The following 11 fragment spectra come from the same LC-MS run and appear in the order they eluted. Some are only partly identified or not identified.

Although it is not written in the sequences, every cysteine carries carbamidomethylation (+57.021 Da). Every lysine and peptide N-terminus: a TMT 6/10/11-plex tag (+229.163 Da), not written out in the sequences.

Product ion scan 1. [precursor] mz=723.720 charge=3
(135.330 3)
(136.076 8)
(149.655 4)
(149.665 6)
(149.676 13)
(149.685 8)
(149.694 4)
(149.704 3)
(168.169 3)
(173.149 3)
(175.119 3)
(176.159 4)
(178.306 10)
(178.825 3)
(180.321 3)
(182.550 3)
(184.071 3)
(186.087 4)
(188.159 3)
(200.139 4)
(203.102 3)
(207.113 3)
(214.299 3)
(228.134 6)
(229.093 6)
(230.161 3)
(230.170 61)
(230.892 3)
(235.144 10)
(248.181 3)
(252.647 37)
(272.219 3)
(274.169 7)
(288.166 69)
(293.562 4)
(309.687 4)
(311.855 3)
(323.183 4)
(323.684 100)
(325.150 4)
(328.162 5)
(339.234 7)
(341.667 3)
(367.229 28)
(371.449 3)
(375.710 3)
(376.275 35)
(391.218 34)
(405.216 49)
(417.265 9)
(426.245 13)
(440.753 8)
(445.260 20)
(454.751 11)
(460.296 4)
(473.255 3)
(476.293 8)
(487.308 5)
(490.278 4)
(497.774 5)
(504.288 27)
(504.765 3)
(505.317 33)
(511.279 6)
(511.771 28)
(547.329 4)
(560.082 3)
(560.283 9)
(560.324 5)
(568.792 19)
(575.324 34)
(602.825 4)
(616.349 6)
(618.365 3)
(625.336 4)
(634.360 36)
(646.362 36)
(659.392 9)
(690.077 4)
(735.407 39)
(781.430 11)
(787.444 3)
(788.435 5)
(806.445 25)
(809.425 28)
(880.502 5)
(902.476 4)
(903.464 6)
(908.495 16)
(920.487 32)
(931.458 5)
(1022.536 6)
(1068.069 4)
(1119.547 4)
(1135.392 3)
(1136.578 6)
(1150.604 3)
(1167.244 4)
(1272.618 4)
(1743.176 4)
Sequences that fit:
1) HHAAYVNNLNATEEK 99%
Peak identities:
m/z 136.076: immonium Y
m/z 186.087: internal-NA
m/z 200.139: internal-NL-28
m/z 228.134: internal-NL
m/z 229.093: internal-NN
m/z 230.170: cleaved tag
m/z 252.647: b2^2
m/z 288.166: b3^2
m/z 323.684: b4^2
m/z 328.162: internal-VNN
m/z 339.234: a1
m/z 367.229: b1
m/z 376.275: y1
m/z 405.216: b5^2
m/z 454.751: b6^2
m/z 476.293: a2
m/z 487.308: y2-18
m/z 504.288: b2
m/z 505.317: y2
m/z 511.771: b7^2
m/z 547.329: a3
m/z 560.283: b8-17^2
m/z 568.792: b8^2
m/z 575.324: b3
m/z 616.349: y3-18
m/z 618.365: a4
m/z 625.336: b9^2
m/z 634.360: y3
m/z 646.362: b4
m/z 735.407: y4
m/z 781.430: a5
m/z 788.435: y5-18
m/z 806.445: y5
m/z 809.425: b5
m/z 880.502: a6
m/z 902.476: y6-18
m/z 903.464: y6-17
m/z 908.495: b6
m/z 920.487: y6
m/z 1022.536: b7
m/z 1119.547: b8-17
m/z 1136.578: b8

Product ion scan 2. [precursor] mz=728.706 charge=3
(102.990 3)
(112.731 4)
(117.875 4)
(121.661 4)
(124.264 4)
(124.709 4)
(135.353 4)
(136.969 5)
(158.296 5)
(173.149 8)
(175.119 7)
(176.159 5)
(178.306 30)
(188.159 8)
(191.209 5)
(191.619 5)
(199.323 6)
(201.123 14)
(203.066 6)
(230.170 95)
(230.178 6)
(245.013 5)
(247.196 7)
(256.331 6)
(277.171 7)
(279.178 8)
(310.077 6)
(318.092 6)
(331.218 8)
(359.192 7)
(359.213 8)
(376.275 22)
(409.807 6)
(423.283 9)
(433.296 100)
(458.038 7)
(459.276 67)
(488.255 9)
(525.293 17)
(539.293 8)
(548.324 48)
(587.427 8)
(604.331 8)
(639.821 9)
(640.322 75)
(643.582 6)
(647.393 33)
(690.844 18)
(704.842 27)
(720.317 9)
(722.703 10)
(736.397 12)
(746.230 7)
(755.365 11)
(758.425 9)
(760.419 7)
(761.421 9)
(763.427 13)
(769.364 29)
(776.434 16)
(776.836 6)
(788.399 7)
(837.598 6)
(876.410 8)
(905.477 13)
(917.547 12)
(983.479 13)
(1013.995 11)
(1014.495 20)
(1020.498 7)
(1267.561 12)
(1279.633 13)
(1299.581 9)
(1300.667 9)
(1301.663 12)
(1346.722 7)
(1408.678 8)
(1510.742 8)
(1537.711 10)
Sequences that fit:
1) KGTGDCSDEEVDGK 99%
Peak identities:
m/z 203.066: internal-SD
m/z 230.170: cleaved tag
m/z 376.275: y1
m/z 433.296: y2
m/z 459.276: b5^2
m/z 539.293: b6^2
m/z 548.324: y3
m/z 587.427: b1
m/z 640.322: b8^2
m/z 647.393: y4
m/z 704.842: b9^2
m/z 720.317: y11^2
m/z 722.703: precursor-18^3
m/z 758.425: y5-18
m/z 769.364: b10^2
m/z 776.434: y5
m/z 876.410: b12^2
m/z 905.477: y6
m/z 917.547: b5
m/z 1020.498: y7
m/z 1267.561: y9
m/z 1279.633: b8
m/z 1408.678: b9
m/z 1537.711: b10

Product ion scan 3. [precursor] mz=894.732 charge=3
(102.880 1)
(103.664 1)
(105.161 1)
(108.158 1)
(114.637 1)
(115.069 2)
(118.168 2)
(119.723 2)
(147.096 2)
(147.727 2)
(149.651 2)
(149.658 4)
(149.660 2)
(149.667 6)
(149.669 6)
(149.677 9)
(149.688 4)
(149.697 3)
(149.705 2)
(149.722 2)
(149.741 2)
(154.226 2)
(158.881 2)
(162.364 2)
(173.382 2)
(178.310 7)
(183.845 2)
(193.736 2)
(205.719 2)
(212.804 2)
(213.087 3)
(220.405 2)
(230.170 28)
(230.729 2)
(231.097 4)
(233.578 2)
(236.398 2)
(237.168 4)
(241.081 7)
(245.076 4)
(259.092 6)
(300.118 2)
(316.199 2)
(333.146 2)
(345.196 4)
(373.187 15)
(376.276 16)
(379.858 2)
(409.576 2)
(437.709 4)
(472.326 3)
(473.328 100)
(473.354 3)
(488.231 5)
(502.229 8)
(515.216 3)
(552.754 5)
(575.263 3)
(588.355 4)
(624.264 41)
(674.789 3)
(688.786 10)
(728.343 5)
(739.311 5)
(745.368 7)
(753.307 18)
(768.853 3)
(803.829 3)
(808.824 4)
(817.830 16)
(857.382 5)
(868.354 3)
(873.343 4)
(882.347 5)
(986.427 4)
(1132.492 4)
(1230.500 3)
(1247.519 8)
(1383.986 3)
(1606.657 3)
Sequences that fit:
1) DREDEEEDEEEEETTDPK 99%
Peak identities:
m/z 213.087: internal-DP
m/z 230.170: cleaved tag
m/z 231.097: internal-ET
m/z 237.168: y2^2
m/z 241.081: internal-EE-18
m/z 245.076: internal-ED
m/z 259.092: internal-EE
m/z 345.196: b1
m/z 373.187: b4^2
m/z 376.276: y1
m/z 437.709: b5^2
m/z 473.328: y2
m/z 502.229: b6^2
m/z 588.355: y3
m/z 624.264: b8^2
m/z 688.786: b9^2
m/z 728.343: b4-17
m/z 745.368: b4
m/z 753.307: b10^2
m/z 808.824: b11-18^2
m/z 817.830: b11^2
m/z 857.382: b5-17
m/z 873.343: b12-18^2
m/z 882.347: b12^2
m/z 986.427: b6-17
m/z 1132.492: b7
m/z 1230.500: b8-17
m/z 1247.519: b8

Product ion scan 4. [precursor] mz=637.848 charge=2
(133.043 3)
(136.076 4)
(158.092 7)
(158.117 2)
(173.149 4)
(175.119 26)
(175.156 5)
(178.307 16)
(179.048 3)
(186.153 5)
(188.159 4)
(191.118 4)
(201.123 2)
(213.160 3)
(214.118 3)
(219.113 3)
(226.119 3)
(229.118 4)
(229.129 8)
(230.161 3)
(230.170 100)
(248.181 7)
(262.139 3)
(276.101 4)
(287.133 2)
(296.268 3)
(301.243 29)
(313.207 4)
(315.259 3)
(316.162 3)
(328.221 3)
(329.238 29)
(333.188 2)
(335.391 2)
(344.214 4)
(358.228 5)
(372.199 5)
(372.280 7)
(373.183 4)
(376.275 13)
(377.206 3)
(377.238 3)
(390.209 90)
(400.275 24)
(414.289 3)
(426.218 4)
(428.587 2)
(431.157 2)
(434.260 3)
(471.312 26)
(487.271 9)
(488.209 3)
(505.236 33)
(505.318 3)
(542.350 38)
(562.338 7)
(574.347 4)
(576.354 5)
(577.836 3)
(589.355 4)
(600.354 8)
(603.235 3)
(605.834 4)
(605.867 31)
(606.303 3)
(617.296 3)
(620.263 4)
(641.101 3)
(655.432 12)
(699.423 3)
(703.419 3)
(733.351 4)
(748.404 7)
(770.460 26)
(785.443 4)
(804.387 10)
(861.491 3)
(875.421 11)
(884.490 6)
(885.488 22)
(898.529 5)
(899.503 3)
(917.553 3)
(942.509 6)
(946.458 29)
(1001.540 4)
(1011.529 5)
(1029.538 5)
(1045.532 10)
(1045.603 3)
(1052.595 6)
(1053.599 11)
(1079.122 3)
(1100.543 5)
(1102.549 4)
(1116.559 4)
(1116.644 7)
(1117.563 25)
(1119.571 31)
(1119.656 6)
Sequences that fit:
1) VAAALDDGSAR 99%
Peak identities:
m/z 158.092: y1-17
m/z 175.119: y1
m/z 201.123: internal-LD-28
m/z 214.118: internal-AAA
m/z 229.118: internal-LD
m/z 229.129: y2-17
m/z 230.170: cleaved tag
m/z 301.243: a1
m/z 316.162: y3-17
m/z 329.238: b1
m/z 333.188: y3
m/z 372.199: y4-18
m/z 372.280: a2
m/z 373.183: y4-17
m/z 390.209: y4
m/z 400.275: b2
m/z 471.312: b3
m/z 488.209: y5-17
m/z 505.236: y5
m/z 542.350: b4
m/z 603.235: y6-17
m/z 620.263: y6
m/z 655.432: b5
m/z 733.351: y7
m/z 770.460: b6
m/z 804.387: y8
m/z 875.421: y9
m/z 885.488: b7
m/z 942.509: b8
m/z 946.458: y10
m/z 1001.540: a9
m/z 1011.529: b9-18
m/z 1029.538: b9

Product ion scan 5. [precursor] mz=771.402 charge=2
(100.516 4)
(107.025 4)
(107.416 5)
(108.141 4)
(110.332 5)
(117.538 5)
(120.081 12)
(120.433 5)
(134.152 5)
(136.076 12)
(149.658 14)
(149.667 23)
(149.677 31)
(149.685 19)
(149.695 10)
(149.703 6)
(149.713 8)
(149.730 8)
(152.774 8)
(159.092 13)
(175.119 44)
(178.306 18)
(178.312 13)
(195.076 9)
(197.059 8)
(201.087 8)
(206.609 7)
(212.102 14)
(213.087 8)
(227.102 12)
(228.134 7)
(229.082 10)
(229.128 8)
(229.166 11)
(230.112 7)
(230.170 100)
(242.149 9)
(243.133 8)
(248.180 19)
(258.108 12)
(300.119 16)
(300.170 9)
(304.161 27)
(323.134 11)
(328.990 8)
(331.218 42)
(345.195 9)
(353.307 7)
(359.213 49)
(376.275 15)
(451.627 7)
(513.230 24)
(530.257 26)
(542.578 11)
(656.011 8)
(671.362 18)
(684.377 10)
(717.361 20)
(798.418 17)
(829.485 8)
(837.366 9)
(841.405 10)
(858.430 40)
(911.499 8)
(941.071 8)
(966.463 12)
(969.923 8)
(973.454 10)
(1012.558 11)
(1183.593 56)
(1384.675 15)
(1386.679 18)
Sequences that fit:
1) EPIDNLTPEER 99%
Peak identities:
m/z 175.119: y1
m/z 230.170: cleaved tag
m/z 304.161: y2
m/z 331.218: a1
m/z 359.213: b1
m/z 513.230: y4-17
m/z 530.257: y4
m/z 684.377: b4
m/z 798.418: b5
m/z 841.405: y7-17
m/z 858.430: y7
m/z 911.499: b6
m/z 973.454: y8
m/z 1012.558: b7
m/z 1183.593: y10

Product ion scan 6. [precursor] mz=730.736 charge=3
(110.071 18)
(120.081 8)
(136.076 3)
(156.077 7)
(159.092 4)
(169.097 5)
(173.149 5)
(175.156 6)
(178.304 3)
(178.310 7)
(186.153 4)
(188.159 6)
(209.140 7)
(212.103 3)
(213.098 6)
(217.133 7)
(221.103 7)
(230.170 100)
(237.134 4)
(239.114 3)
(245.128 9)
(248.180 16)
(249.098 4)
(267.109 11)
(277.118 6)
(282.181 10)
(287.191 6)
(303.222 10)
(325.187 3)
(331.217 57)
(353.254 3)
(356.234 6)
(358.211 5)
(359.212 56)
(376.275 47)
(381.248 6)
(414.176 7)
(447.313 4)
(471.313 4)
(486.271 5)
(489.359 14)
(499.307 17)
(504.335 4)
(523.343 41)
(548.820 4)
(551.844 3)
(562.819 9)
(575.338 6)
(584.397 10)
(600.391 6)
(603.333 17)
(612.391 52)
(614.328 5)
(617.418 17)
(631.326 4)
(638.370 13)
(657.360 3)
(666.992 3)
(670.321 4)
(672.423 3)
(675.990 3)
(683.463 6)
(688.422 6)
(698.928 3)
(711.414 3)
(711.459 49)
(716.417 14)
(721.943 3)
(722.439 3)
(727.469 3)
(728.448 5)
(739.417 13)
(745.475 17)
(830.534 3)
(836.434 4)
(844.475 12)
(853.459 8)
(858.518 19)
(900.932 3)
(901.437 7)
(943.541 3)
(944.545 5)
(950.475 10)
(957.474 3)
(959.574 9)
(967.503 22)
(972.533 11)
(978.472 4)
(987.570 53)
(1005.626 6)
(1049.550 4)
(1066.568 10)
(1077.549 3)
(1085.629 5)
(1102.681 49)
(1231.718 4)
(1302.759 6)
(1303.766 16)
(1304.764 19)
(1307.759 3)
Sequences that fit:
1) TPALVFEHVNNTDFK 99%
Peak identities:
m/z 110.071: immonium H
m/z 120.081: immonium F
m/z 169.097: internal-PA
m/z 209.140: internal-HV-28
m/z 230.170: cleaved tag
m/z 237.134: internal-HV
m/z 239.114: internal-EH-28
m/z 249.098: internal-EH-18
m/z 267.109: internal-EH
m/z 277.118: internal-FE
m/z 282.181: internal-PAL
m/z 303.222: a1
m/z 331.217: b1
m/z 376.275: y1
m/z 381.248: internal-PALV
m/z 414.176: internal-FEH
m/z 471.313: a3
m/z 499.307: b3
m/z 523.343: y2
m/z 562.819: b8^2
m/z 584.397: a4
m/z 612.391: b4
m/z 638.370: y3
m/z 657.360: internal-PALVFE
m/z 683.463: a5
m/z 711.459: b5
m/z 739.417: y4
m/z 836.434: y5-17
m/z 853.459: y5
m/z 950.475: y6-17
m/z 959.574: a7
m/z 967.503: y6
m/z 987.570: b7
m/z 1049.550: y7-17
m/z 1066.568: y7

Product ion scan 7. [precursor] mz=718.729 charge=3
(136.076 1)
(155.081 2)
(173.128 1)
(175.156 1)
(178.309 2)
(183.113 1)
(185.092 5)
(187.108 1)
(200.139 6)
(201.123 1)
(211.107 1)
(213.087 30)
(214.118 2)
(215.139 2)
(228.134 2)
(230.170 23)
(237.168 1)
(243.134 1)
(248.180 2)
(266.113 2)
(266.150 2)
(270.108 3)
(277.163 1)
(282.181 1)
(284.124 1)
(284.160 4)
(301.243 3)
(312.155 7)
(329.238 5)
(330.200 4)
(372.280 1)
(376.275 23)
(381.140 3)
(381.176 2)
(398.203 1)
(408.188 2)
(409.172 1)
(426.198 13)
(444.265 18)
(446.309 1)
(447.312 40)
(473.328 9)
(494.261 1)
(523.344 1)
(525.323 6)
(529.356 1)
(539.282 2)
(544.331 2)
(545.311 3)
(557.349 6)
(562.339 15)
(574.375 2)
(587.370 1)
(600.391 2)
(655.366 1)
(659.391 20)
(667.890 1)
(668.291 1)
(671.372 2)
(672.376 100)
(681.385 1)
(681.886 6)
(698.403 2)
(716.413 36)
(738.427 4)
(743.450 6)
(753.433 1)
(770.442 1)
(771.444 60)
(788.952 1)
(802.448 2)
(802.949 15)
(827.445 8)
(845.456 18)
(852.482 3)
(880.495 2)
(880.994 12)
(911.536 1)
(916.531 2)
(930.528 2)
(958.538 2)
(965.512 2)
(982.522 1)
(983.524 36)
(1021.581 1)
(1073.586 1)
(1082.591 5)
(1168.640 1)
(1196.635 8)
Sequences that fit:
1) VDIDVPDVNIEGPDAK 98%
Peak identities:
m/z 155.081: internal-GP
m/z 185.092: internal-PD-28
m/z 200.139: internal-NI-28
m/z 213.087: internal-PD
m/z 214.118: internal-VN
m/z 215.139: internal-IE-28
m/z 228.134: internal-NI
m/z 230.170: cleaved tag
m/z 243.134: internal-IE
m/z 266.113: internal-EGP-18
m/z 270.108: internal-GPD
m/z 284.124: internal-EGP
m/z 301.243: a1
m/z 312.155: internal-DVP
m/z 329.238: b1
m/z 330.200: y4^2
m/z 376.275: y1
m/z 426.198: internal-PDVN
m/z 444.265: b2
m/z 447.312: y2
m/z 529.356: a3
m/z 539.282: internal-PDVNI
m/z 544.331: y3-18
m/z 545.311: y3-17
m/z 557.349: b3
m/z 562.339: y3
m/z 659.391: y4
m/z 672.376: b4
m/z 698.403: y5-18
m/z 716.413: y5
m/z 743.450: a5
m/z 753.433: b5-18
m/z 771.444: b5
m/z 827.445: y6-18
m/z 845.456: y6
m/z 958.538: y7
m/z 965.512: b7-18
m/z 983.524: b7
m/z 1082.591: b8
m/z 1168.640: a9
m/z 1196.635: b9

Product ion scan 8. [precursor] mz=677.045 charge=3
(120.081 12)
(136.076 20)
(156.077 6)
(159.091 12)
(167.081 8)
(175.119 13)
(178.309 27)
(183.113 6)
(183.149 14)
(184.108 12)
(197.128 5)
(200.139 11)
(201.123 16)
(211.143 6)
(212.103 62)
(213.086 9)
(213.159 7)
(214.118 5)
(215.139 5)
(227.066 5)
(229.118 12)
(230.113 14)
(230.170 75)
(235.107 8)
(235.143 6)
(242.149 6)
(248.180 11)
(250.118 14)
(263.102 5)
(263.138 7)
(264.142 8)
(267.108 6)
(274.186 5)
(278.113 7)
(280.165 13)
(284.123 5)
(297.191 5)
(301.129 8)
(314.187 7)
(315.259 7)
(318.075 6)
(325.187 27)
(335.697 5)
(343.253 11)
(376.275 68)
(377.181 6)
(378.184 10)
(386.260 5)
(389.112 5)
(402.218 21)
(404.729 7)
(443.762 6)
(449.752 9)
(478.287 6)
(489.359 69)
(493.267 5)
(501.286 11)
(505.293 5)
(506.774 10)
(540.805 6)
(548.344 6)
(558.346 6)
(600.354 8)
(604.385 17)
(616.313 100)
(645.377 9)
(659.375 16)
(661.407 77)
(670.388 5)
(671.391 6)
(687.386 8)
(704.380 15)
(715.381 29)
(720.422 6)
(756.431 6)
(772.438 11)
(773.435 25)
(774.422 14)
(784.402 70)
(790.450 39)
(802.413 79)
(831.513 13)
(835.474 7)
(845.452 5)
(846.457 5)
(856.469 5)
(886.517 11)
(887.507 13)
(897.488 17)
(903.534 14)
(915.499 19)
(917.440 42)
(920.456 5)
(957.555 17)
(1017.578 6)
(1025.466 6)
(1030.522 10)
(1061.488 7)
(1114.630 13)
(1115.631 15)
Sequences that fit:
1) GDVDVSIPNIEGDLK 99%
Peak identities:
m/z 183.113: internal-SI-18
m/z 183.149: internal-IP-28
m/z 184.108: internal-PN-28
m/z 201.123: internal-SI
m/z 211.143: internal-IP
m/z 212.103: internal-PN
m/z 229.118: internal-DL
m/z 230.170: cleaved tag
m/z 325.187: internal-IPN
m/z 376.275: y1
m/z 402.218: b2
m/z 443.762: y6-17^2
m/z 489.359: y2
m/z 501.286: b3
m/z 604.385: y3
m/z 616.313: b4
m/z 661.407: y4
m/z 687.386: a5
m/z 715.381: b5
m/z 772.438: y5-18
m/z 774.422: a6
m/z 784.402: b6-18
m/z 790.450: y5
m/z 802.413: b6
m/z 887.507: a7
m/z 897.488: b7-18
m/z 903.534: y6
m/z 915.499: b7
m/z 1017.578: y7
m/z 1114.630: y8
m/z 1115.631: y8 13C

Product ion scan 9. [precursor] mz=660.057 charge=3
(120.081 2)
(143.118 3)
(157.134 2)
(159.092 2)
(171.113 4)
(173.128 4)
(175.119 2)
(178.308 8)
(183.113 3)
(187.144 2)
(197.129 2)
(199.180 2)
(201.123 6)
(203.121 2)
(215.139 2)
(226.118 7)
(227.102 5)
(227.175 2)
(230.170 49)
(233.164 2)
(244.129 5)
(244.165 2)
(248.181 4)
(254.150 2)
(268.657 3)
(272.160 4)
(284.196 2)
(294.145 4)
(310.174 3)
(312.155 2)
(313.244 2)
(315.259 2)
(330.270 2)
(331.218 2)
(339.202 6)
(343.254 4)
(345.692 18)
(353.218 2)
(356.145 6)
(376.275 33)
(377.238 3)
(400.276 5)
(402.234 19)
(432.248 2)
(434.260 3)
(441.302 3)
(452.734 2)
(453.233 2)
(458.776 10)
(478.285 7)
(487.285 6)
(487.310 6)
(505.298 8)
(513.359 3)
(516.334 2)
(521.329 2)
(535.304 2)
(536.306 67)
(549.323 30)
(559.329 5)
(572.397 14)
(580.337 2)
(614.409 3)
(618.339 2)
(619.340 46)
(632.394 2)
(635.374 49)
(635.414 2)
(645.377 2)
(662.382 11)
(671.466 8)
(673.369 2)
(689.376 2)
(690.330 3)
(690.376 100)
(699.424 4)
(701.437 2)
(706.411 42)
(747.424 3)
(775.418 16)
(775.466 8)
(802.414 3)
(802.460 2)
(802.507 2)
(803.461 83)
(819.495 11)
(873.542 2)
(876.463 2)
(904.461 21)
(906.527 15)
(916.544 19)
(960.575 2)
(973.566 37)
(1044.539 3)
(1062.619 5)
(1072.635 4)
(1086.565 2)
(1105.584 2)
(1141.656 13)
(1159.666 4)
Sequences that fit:
1) FGANAILGVSLAVCK 99%
Peak identities:
m/z 120.081: immonium F
m/z 143.118: internal-LG-28
m/z 171.113: internal-LG
m/z 173.128: internal-SL-28
m/z 183.113: internal-SL-18
m/z 199.180: internal-IL-28
m/z 201.123: internal-SL
m/z 226.118: internal-GVS-18
m/z 227.175: internal-IL
m/z 230.170: cleaved tag
m/z 244.129: internal-GVS
m/z 254.150: internal-SLA-18
m/z 268.657: y2^2
m/z 272.160: internal-SLA
m/z 284.196: internal-ILG
m/z 376.275: y1
m/z 377.238: b1
m/z 434.260: b2
m/z 487.285: b3-18
m/z 505.298: b3
m/z 536.306: y2
m/z 619.340: b4
m/z 635.374: y3
m/z 662.382: a5
m/z 690.376: b5
m/z 706.411: y4
m/z 775.466: a6
m/z 803.461: b6
m/z 819.495: y5
m/z 906.527: y6
m/z 916.544: b7
m/z 973.566: b8
m/z 1062.619: y8
m/z 1072.635: b9
m/z 1141.656: b10-18
m/z 1159.666: b10

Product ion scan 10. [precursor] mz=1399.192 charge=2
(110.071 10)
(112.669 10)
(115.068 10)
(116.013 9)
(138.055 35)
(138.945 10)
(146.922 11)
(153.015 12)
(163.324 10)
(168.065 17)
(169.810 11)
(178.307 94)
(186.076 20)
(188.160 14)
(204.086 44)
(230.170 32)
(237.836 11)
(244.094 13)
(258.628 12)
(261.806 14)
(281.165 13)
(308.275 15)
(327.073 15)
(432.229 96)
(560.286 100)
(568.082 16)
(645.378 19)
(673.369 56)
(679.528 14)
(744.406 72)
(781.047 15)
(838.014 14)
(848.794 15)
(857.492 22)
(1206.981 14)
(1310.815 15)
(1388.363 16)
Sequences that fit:
1) SDQIALPDFNAGAMENWGLVTYR 60%
Peak identities:
m/z 230.170: cleaved tag
m/z 432.229: b2
m/z 560.286: b3
m/z 645.378: a4
m/z 673.369: b4
m/z 744.406: b5
m/z 857.492: b6

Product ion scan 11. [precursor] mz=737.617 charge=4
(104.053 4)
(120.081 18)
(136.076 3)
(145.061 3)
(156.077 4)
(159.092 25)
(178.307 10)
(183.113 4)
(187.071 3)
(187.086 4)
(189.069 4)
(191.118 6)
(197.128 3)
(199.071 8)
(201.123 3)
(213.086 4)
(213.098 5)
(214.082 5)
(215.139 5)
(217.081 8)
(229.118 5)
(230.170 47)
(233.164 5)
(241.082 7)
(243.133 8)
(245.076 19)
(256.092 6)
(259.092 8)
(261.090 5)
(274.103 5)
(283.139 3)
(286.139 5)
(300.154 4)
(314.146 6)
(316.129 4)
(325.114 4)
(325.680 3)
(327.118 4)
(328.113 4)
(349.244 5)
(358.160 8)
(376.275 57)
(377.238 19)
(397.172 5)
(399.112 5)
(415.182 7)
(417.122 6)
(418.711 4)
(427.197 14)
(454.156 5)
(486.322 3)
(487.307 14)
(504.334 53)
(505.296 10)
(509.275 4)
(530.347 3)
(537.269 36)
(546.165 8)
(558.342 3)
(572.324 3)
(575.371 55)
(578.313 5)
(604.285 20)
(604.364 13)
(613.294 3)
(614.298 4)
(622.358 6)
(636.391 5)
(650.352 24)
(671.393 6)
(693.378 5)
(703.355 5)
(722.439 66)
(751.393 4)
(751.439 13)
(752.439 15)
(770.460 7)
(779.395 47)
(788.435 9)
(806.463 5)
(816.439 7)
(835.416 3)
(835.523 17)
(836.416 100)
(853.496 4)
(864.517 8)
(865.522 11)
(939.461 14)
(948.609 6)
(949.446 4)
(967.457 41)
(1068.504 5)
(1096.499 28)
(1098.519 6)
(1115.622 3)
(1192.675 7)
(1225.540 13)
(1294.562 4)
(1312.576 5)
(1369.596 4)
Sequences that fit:
1) FCLEGMEESGSEGLDELIFAQK 99%
Peak identities:
m/z 104.053: immonium M
m/z 120.081: immonium F
m/z 145.061: internal-SG
m/z 187.071: internal-EG
m/z 189.069: internal-GM
m/z 199.071: internal-ES-18
m/z 201.123: internal-LD-28
m/z 215.139: internal-LE-28
m/z 217.081: internal-ES
m/z 229.118: internal-LD
m/z 230.170: cleaved tag
m/z 241.082: internal-EE-18
m/z 243.133: internal-LE
m/z 245.076: internal-DE
m/z 256.092: internal-ESG-18
m/z 259.092: internal-EE
m/z 261.090: internal-ME
m/z 274.103: internal-ESG
m/z 286.139: internal-GLD
m/z 300.154: internal-LEG
m/z 349.244: a1
m/z 358.160: internal-LDE
m/z 376.275: y1
m/z 377.238: b1
m/z 415.182: internal-EGLD
m/z 486.322: y2-18
m/z 487.307: y2-17
m/z 504.334: y2
m/z 509.275: a2
m/z 537.269: b2
m/z 558.342: y3-17
m/z 575.371: y3
m/z 622.358: a3
m/z 650.352: b3
m/z 722.439: y4
m/z 779.395: b4
m/z 835.523: y5
m/z 836.416: b5
m/z 939.461: a6
m/z 948.609: y6
m/z 949.446: b6-18
m/z 967.457: b6
m/z 1068.504: a7
m/z 1096.499: b7
m/z 1192.675: y8
m/z 1225.540: b8
m/z 1294.562: b9-18
m/z 1312.576: b9
m/z 1369.596: b10

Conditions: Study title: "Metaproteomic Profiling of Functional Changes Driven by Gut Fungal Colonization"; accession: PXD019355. The sample material stems from Mus musculus. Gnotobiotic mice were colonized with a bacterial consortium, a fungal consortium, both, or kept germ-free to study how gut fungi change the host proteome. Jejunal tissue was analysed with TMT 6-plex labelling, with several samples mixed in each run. Peptides were generated by digestion with trypsin. The instrument in this experiment was Orbitrap Fusion Lumos; ions were fragmented by HCD.